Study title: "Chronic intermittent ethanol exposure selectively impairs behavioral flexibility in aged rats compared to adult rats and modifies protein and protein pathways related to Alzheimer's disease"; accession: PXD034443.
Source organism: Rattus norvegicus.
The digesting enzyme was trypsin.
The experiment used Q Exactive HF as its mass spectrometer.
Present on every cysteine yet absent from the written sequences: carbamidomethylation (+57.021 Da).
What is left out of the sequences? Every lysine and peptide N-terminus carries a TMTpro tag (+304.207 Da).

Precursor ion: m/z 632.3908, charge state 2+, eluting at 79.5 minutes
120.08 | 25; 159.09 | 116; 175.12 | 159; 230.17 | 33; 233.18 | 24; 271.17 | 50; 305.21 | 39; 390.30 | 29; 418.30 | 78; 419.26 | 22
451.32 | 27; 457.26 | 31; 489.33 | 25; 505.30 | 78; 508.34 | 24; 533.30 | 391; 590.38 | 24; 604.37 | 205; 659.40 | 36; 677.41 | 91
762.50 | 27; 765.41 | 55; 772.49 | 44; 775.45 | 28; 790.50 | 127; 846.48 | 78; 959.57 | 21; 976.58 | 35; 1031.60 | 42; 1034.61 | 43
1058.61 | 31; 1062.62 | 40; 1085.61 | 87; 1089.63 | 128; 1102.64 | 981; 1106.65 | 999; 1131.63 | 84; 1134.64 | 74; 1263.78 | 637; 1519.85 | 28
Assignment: LATSLWLR
Posterior probability: 0.99
Next best: none
PTMs: only the fixed ones | Chemical formula: C53[13C]7H99N13[15N]2O14 | Calculated monoisotopic mass: 1262.7671 Da | Protein match: Reticulophagy regulator 2 (Retreg2, Q3MHU5) | Residues: 47-54 | Order taken from the database: none
Ions assigned: 1263.78 (precursor), 175.12 (y1), 790.50 (b5), 159.09 (immonium W), 677.41 (b4), 418.30 (b1), 846.48 (y7), 271.17 (y2-NH3), 772.49 (b5-H2O), 305.21 (cleaved tag), 659.40 (b4-H2O), 976.58 (b6), 457.26 (y3-NH3), 390.30 (a1), 775.45 (y6), 762.50 (a5), 489.33 (b2), 590.38 (b3)